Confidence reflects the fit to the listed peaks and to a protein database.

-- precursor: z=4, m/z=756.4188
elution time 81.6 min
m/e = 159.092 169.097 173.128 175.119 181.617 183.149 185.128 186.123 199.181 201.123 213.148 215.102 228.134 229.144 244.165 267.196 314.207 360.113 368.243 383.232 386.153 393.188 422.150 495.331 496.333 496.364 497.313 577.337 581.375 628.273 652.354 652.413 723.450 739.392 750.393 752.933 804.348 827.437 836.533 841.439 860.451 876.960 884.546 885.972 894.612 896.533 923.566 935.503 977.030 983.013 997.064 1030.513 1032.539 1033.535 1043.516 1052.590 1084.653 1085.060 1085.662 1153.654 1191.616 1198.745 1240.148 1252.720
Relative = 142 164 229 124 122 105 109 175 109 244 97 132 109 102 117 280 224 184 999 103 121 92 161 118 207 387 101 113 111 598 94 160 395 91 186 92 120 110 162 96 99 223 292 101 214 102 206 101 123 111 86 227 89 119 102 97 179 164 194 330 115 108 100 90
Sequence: [Carbamidomethyl]-KAC[Carbamidomethyl]NC[Carbamidomethyl]LLLKVNQIGTVTESIAAHLLAK - uncertain; or K[Carbamidomethyl]AC[Carbamidomethyl]NC[Carbamidomethyl]LLLKVNQIGTVTESIAAHLLAK - outside chance
The fragments leave the site open.
Annotated peaks for the first candidate: 186.123 b1, 201.123 y2-NH3, 314.207 y3-NH3, 577.337 y11^2, 581.375 y5, 652.413 y6, 723.450 y7, 750.393 b12^2, 804.348 b6, 836.533 y8, 860.451 b23^3, 876.960 b15-H2O^2, 885.972 b15^2, 923.566 y9, 935.503 b16^2, 977.030 b17-H2O^2, 1030.513 b8, 1085.060 b19-H2O^2, 1153.654 y11, 1252.720 y12

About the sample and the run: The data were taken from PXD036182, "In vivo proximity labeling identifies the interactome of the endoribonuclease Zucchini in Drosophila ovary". Sample source (organism): Drosophila melanogaster. Conditions of this sample: material: ovary; genotype: transgenic Zucchini-TurboID; treatment: bait: Zucchini-TurboID; extract: streptavidin-enriched biotinylated peptides. enzyme=trypsin. Acquired on Orbitrap Eclipse with HCD.